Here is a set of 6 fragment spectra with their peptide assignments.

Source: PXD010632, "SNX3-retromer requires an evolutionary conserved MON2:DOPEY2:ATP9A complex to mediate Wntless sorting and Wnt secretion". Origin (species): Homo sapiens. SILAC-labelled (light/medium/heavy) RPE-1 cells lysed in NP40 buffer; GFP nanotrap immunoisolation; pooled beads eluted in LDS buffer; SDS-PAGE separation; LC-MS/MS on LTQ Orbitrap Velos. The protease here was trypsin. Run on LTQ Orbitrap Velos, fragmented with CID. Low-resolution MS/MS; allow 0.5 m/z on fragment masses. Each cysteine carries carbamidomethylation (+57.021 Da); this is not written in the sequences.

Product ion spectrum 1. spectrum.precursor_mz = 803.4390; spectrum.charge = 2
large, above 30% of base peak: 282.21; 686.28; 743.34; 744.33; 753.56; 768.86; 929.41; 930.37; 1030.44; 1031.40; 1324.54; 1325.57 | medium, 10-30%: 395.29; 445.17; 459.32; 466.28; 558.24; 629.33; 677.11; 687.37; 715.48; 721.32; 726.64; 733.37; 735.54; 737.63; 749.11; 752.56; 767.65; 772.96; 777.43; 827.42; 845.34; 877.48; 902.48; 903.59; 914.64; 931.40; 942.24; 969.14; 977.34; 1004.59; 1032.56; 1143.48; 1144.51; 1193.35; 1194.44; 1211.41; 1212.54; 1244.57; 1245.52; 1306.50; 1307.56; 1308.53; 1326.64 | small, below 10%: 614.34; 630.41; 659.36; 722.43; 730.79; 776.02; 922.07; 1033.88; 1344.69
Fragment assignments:
  282.21 y2+
  395.29 y3+
  466.28 y4+
  629.33 y5+
  686.28 y6+
  743.34 y7+
  929.41 y8+
  1030.44 y9+
  1143.48 y10+
  1244.57 y11+
  977.34 b9+
  1211.41 b11+
  1324.54 b12+
  445.17 b4-H2O+
  558.24 b5-H2O+
  659.36 b6-H2O+
  845.34 b7-H2O+
  902.48 b8-H2O+
  687.37 y6+ isotope
  744.33 y7+ isotope
  903.59 b8-H2O+ isotope
  930.37 y8+ isotope
  1031.40 y9+ isotope
  1144.51 y10+ isotope
  1212.54 b11+ isotope
  1245.52 y11+ isotope
  1325.57 b12+ isotope
Likeliest peptide: YVVTITWGGYAIPR(+10.01), probability 99%
PTMs: a heavy SILAC label on R14
Mass error: +2.7 ppm
Bond coverage: 10 of 13

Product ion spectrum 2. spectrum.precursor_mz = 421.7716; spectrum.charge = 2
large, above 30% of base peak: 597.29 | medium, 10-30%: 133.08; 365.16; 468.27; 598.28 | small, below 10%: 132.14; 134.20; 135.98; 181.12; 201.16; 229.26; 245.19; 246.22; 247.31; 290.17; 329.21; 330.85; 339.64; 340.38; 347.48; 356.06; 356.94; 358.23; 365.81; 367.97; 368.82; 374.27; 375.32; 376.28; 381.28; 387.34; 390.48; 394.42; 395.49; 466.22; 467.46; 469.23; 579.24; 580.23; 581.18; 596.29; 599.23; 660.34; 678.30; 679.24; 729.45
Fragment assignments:
  381.28 y3+
  468.27 y4+
  597.29 y5+
  729.45 y6+
  365.16 y6++
  246.22 b2+
  375.32 b3+
  579.24 y5-H2O+
  469.23 y4+ isotope
  580.23 y5-H2O+ isotope
  598.28 y5+ isotope
Likeliest peptide: LK(+4.03)ESTVR(+6.02), probability 99%
PTMs: a SILAC label on K2 and a heavy SILAC label on R7
Mass error: +2.4 ppm
Bond coverage: 4 of 6

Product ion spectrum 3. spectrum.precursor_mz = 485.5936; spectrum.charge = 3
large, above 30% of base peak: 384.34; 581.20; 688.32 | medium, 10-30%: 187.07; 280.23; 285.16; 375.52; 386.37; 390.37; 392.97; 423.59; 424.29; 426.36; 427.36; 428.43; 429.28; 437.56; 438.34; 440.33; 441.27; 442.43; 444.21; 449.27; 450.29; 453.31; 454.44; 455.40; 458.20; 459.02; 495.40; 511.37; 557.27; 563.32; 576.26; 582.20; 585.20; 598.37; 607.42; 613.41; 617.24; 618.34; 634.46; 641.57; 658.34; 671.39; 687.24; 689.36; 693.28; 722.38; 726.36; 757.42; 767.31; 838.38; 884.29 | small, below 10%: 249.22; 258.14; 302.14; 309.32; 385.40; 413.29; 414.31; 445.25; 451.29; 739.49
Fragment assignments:
  280.23 y2+
  581.20 y5+
  767.31 y6+
  384.34 y6++
  838.38 y7+
  617.24 b5+
  309.32 b5++
  688.32 b6+
  495.40 b8++
  582.20 y5+ isotope
  689.36 b6+ isotope
Likeliest peptide: K(+4.03)QEVQAWDGEVR(+6.02), probability 99%
PTMs: a SILAC label on K1 and a heavy SILAC label on R12
Mass error: +2.1 ppm
Bond coverage: 5 of 11

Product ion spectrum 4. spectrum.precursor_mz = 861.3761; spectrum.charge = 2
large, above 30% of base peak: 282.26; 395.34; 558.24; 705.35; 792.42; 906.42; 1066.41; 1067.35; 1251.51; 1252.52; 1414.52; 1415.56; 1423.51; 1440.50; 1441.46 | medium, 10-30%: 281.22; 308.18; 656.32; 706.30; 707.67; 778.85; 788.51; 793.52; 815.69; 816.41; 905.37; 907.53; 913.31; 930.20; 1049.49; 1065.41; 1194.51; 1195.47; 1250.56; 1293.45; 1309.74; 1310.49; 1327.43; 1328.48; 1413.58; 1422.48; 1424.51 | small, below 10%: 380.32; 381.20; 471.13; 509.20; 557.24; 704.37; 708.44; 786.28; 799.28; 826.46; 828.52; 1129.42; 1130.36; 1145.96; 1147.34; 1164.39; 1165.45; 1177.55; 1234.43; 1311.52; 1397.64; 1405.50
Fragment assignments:
  282.26 y2+
  395.34 y3+
  558.24 y4+
  705.35 y5+
  792.42 y6+
  906.42 y7+
  1066.41 y8+
  1194.51 y9+
  1251.51 y10+
  1414.52 y11+
  308.18 b2+
  471.13 b3+
  656.32 b5+
  930.20 b7+
  1164.39 b9+
  1327.43 b10+
  1440.50 b11+
  799.28 b6-NH3+
  913.31 b7-NH3+
  1147.34 b9-NH3+
  1310.49 b10-NH3+
  1422.48 b11-H2O+
  1423.51 b11-NH3+
  706.30 y5+ isotope
  793.52 y6+ isotope
  907.53 y7+ isotope
  1067.35 y8+ isotope
  1195.47 y9+ isotope
  1252.52 y10+ isotope
  1311.52 b10-NH3+ isotope
  1328.48 b10+ isotope
  1415.56 y11+ isotope
  1424.51 b11-NH3+ isotope
  1441.46 b11+ isotope
Likeliest peptide: FCYGQCNSFYIPR(+10.01), probability 99%
PTMs: a heavy SILAC label on R13
Mass error: +0.6 ppm
Bond coverage: 10 of 12

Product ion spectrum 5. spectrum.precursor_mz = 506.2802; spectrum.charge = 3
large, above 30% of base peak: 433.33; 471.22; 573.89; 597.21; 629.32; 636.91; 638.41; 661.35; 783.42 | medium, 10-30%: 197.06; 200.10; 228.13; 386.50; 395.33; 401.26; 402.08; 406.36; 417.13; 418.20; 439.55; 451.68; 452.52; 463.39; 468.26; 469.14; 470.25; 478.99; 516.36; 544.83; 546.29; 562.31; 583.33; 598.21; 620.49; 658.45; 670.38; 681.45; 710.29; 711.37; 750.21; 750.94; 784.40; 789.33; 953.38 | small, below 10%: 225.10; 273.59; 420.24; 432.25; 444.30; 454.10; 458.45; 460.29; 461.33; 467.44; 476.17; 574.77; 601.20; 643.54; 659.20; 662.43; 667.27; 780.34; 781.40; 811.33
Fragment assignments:
  433.33 y4+
  546.29 y5+
  273.59 y5++
  661.35 y6+
  789.33 y7+
  395.33 y7++
  451.68 y8++
  516.36 y9++
  573.89 y10++
  638.41 y11++
  225.10 b2-NH3+
  597.21 b5-H2O+
  598.21 b5-H2O+ isotope
  662.43 y6+ isotope
Likeliest peptide: QLEDELQDLAAK(+8.01)K(+8.01), probability 99%
PTMs: a heavy SILAC label on K12 and a heavy SILAC label on K13
Mass error: +4.8 ppm
Bond coverage: 8 of 12

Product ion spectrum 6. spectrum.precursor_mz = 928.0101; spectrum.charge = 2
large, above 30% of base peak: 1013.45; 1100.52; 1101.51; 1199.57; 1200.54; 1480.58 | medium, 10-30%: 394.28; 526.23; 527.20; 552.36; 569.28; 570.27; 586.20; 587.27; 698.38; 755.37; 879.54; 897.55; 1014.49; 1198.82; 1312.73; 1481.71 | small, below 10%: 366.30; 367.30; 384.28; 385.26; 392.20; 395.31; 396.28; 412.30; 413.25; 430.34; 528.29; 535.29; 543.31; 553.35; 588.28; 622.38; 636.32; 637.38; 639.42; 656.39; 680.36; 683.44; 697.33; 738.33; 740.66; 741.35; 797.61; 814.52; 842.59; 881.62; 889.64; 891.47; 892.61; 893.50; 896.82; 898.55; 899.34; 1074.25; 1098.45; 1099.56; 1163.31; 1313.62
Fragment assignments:
  1013.45 y9+
  1100.52 y10+
  1199.57 y11+
  1312.73 y12+
  1480.58 y14+
  543.31 b5+
  656.39 b6+
  755.37 b7+
  535.29 y5-H2O+
  526.23 b5-NH3+
  639.42 b6-NH3+
  738.33 b7-NH3+
  814.52 a8+
  1014.49 y9+ isotope
  1101.51 y10+ isotope
  1200.54 y11+ isotope
  1313.62 y12+ isotope
  1481.71 y14+ isotope
Likeliest peptide: FINPAIVSPYEAGILDK(+8.01), probability 90%
PTMs: a heavy SILAC label on K17
Mass error: +2.0 ppm
Bond coverage: 5 of 16